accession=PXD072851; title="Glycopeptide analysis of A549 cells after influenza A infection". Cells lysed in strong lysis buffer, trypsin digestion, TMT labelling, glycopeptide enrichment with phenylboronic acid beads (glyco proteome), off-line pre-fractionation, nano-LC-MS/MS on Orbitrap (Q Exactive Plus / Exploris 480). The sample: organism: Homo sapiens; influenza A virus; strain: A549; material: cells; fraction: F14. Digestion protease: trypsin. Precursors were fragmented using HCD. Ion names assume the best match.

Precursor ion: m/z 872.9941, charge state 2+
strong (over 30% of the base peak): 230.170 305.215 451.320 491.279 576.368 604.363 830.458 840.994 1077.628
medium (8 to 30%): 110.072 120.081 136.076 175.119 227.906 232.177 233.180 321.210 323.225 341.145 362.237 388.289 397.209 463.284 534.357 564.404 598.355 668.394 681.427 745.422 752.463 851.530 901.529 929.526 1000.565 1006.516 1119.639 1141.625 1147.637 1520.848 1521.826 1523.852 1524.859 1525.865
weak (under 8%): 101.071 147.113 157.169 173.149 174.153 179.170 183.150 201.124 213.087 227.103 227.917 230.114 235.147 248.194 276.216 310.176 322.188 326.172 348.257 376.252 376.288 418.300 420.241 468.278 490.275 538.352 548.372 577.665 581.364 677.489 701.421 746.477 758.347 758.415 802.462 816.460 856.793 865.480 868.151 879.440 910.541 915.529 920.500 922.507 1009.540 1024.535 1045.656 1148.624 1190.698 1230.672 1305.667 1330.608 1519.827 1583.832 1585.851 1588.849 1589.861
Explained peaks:
* 451.320 = y1 +K(+304.21)
* 598.355 = y2 +M(+15.99)
* 745.422 = y3 +F
* 816.460 = y4 +A
* 915.529 = y5 +V
* 1141.625 = y7 +PE
* 362.237 = b1 +(+304.21)-G
* 491.279 = b2 +E
* 604.363 = b3 +I
* 701.421 = b4 +P
* 830.458 = b5 +E
* 929.526 = b6 +V
* 1000.565 = b7 +A
* 1147.637 = b8 +F
* 534.357 = y2-CH4SO
* 681.427 = y3-CH4SO
* 752.463 = y4-CH4SO
* 851.530 = y5-CH4SO
* 1077.628 = y7-CH4SO
* 1230.672 = b9-CH4SO
* 463.284 = a2
* 576.368 = a3
* 802.462 = a5
* 901.529 = a6
* 1119.639 = a8
* 840.994 = parent-CH4SO++
* 326.172 = internal-PEV
* 397.209 = internal-PEVA
* 120.081 = imm(F)
* 305.215 = cleaved tag
Top candidate: (+304.21)-GEIPEVAFM(+15.99)K(+304.21) (0.99)
PTMs: a TMTpro tag on the N-terminus, oxidation on M9 and a TMTpro tag on K10
Calculated mass: 1743.9726 Da
Precursor mass error: +0.6 ppm
Matched intensity: 58%
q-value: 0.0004
Protein's organism: Homo sapiens